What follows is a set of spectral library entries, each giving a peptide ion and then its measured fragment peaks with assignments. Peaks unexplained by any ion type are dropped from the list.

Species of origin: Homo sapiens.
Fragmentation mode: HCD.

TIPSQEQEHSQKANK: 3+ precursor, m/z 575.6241
110.071 59 imm H
129.102 122 y1-H2O
147.112 38 y1
157.097 48 internal PS-CO
185.091 62 internal PS
187.143 999 a2
215.138 143 b2
216.096 19 internal SQ
258.107 17 internal QE
261.155 67 y2
295.139 40 internal PSQ-H2O
313.149 20 internal PSQ
332.191 74 y3
442.192 33 internal PSQE
460.286 17 y4
504.245 290 y13+++
570.253 19 internal PSQEQ
599.793 18 y10++
654.818 33 y11-H2O++
663.822 54 y11++
675.377 53 y6
698.333 39 y12-H2O++
698.828 60 y12-NH3++
707.337 215 y12++
746.859 59 y13-H2O++
747.354 80 y13-NH3++
755.863 382 y13++
812.435 58 y7
Certainty: 0.99